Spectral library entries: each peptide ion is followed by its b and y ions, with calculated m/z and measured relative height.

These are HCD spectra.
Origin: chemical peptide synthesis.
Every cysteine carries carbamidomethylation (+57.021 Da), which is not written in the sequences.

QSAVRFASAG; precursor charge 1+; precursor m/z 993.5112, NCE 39
216.098 9999 b2; 287.135 9955 b3; 542.305 4253 b5; 386.203 2627 b4; 608.315 2154 y6

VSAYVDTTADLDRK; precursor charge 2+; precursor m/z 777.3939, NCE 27
1034.511 9999 y9; 1133.580 6025 y10; 421.208 4228 b4; 919.484 4191 y8; 684.344 4047 y12^2;
648.825 3774 y11^2; 727.860 3593 y13^2; 818.437 2488 y7; 717.389 2079 y6; 258.145 2077 b3;
303.214 1965 y2; 531.325 1938 y4; 1296.643 1678 y11; 646.352 1360 y5; 567.293 1265 y10^2;
520.277 1191 b5; 1367.680 1066 y12; 635.304 860 b6; 187.108 771 b2; 418.241 545 y3;
517.759 473 y9^2; 1251.574 317 b12; 1023.463 310 b10; 460.246 275 y8^2; 1454.712 260 y13;
147.113 258 y1; 736.351 255 b7

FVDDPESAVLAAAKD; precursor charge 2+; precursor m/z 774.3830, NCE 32
247.144 9999 b2; 1071.568 9926 y11; 1301.622 5854 y13; 475.251 4184 y5; 588.335 4157 y6;
362.171 4004 b3; 262.140 3689 y2; 536.288 3381 y11^2; 404.214 3349 y4; 477.198 3303 b4;
845.473 2444 y9; 333.177 2331 y3; 687.404 1894 y7; 1186.595 1839 y12; 974.515 1503 y10;
758.441 1311 y8; 960.431 732 b9; 861.362 695 b8; 1400.690 370 y14; 703.293 249 b6;
574.251 222 b5; 790.325 190 b7

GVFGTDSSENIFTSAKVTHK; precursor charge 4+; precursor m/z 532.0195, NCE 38
871.500 9999 y8; 1018.568 9989 y9; 770.452 8612 y7; 147.113 6869 y1; 385.219 6371 y3;
509.788 6352 y9^2; 157.097 5576 b2; 436.253 5190 y8^2; 284.172 5058 y2; 484.288 4443 y4;
612.383 3335 y5; 683.420 3176 y6; 385.730 2629 y7^2; 731.388 923 y13^2; 623.351 803 y11^2;
566.330 772 y10^2; 304.166 712 b3; 1131.652 608 y10; 306.695 472 y5^2

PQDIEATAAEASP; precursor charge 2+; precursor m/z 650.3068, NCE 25
116.071 9999 y1; 203.103 6337 y2; 1184.543 3095 b12; 1097.511 3022 b11; 1026.474 2922 b10;
654.309 2328 b6; 826.394 2253 b8; 897.431 2226 b9; 454.230 1708 b4; 583.272 1549 b5;
755.357 1522 b7; 341.146 1124 b3; 226.119 627 b2; 274.140 466 y3

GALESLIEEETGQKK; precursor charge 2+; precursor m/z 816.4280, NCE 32
1061.547 9999 y9; 948.463 9125 y8; 1261.663 6616 y11; 242.150 3669 b3; 1174.631 3515 y10;
819.421 3298 y7; 1390.706 2705 y12; 561.336 2590 y5; 460.288 1791 y4; 690.378 1643 y6;
631.335 1431 y11^2; 571.309 1421 b6; 752.399 1416 y13^2; 695.857 1369 y12^2; 458.225 1345 b5;
371.193 1319 b4; 275.208 1230 y2; 147.113 757 y1; 531.277 642 y9^2; 587.819 478 y10^2;
684.393 471 b7; 1503.790 405 y13; 403.266 385 y3; 129.066 365 b2; 787.917 282 y14^2;
474.735 186 y8^2; 942.478 175 b9; 1071.520 165 b10; 813.435 125 b8

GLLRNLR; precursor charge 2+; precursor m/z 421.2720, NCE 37
175.119 9999 y1; 402.246 5302 y3; 554.341 4919 b5; 171.113 4013 b2; 440.298 2780 b4;
288.203 1655 y2; 667.425 1402 b6; 336.219 1367 y5^2; 279.677 630 y4^2; 284.197 593 b3;
392.761 369 y6^2; 671.431 173 y5; 558.347 124 y4

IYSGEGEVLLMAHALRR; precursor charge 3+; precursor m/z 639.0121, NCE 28
819.941 9999 y15^2; 901.473 2732 y16^2; 776.425 1428 y14^2; 683.393 1119 y12^2; 277.155 1034 b2;
747.914 289 y13^2; 590.361 261 y10^2; 175.119 239 y1; 364.187 132 b3

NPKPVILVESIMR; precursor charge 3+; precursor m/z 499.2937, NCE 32
635.318 9999 y5; 649.403 7319 b6; 506.276 5995 y4; 734.387 5781 y6; 762.487 4487 b7;
536.319 2895 b5; 175.119 1526 y1; 847.471 1512 y7; 306.159 1257 y2; 419.243 1045 y3;
340.198 718 b3; 381.747 586 b7^2; 861.556 383 b8; 325.205 253 b6^2; 367.697 178 y6^2;
212.103 166 b2; 431.281 112 b8^2; 1059.623 60 y9; 495.803 59 b9^2; 960.555 51 y8;
437.251 51 b4; 539.319 46 b10^2; 268.663 42 b5^2

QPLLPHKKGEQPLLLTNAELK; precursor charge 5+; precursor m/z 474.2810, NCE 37
260.197 9999 y2; 574.320 8256 y5; 147.113 7826 y1; 460.277 7734 y4; 675.367 5000 y6;
564.830 4585 b10^2; 389.239 2367 y3; 677.385 2071 b12^2; 1128.652 1504 b10; 777.448 843 y14^2;
339.203 801 b3; 226.119 685 b2; 230.642 532 y4^2; 338.187 501 y6^2

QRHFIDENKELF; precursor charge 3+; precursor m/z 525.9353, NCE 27
166.086 9999 y1; 422.226 5224 b3; 649.318 5000 b10^2; 894.420 4668 y7; 569.294 4655 b4;
705.860 4453 b11^2; 341.693 2934 b5^2; 285.151 2929 b4^2; 399.206 2109 b6^2; 279.170 2066 y2;
779.393 1655 y6; 584.797 1449 b9^2; 520.749 1114 b8^2; 504.256 1106 y8^2; 463.728 1032 b7^2;
797.405 965 b6; 390.200 778 y6^2

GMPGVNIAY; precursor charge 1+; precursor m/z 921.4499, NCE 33
733.388 9999 y7; 442.212 2690 b5; 480.245 2524 y4; 669.339 2113 b7; 343.143 1774 b4;
556.255 1443 b6; 253.118 1319 y2; 740.376 652 b8; 286.122 572 b3; 182.081 426 y1;
189.069 358 b2; 864.428 91 y8; 579.314 78 y5

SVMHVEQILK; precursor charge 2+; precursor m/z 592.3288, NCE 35
147.113 9999 y1; 433.758 8949 y7^2; 499.279 6664 y8^2; 187.108 5937 b2; 811.377 5825 b7;
260.197 5029 y2; 729.451 4516 y6; 866.509 4257 y7; 455.207 2844 b4; 630.382 2842 y5;
924.461 2788 b8; 554.276 2481 b5; 997.550 2167 y8; 683.318 1694 b6; 406.192 1187 b7^2;
501.340 1127 y4; 373.281 927 y3; 548.813 573 y9^2; 318.148 463 b3